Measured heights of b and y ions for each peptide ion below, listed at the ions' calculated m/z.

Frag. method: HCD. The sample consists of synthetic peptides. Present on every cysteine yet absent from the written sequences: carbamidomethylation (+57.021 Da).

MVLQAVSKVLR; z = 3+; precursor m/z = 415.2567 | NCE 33
175.119  35 "y1", 231.116  15 "b2", 288.203  13 "y2", 301.703  9 "y5²⁺", 351.237  7 "y6²⁺", 386.756  22 "y7²⁺", 387.271  24 "y3", 450.785  8 "y8²⁺"
507.327  15 "y9²⁺", 515.366  13 "y4", 602.398  76 "y5", 701.467  44 "y6", 772.504  100 "y7", 900.562  12 "y8"

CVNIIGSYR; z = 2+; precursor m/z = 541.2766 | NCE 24
175.119  2 "y1", 260.106  39 "b2", 338.182  2 "y2", 374.149  35 "b3", 425.214  4 "y3", 482.236  52 "y4", 487.233  30 "b4", 595.320  65 "y5"
600.317  9 "b5", 708.404  20 "y6", 822.447  100 "y7", 921.515  3 "y8"

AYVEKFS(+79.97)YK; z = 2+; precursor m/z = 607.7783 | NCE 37
147.113  34 "y1", 235.108  100 "b2", 310.176  18 "y2", 334.176  12 "b3", 463.219  6 "b4", 738.382  3 "b6", 752.338  5 "y5", 881.380  4 "y6"
980.449  6 "y7"

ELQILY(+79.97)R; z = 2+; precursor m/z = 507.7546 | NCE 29
175.119  7 "y1", 243.134  7 "b2", 322.662  1 "y4²⁺", 371.193  12 "b3", 386.691  2 "y5²⁺", 418.149  41 "y2", 531.233  100 "y3", 644.317  99 "y4"
772.375  16 "y5", 885.459  1 "y6"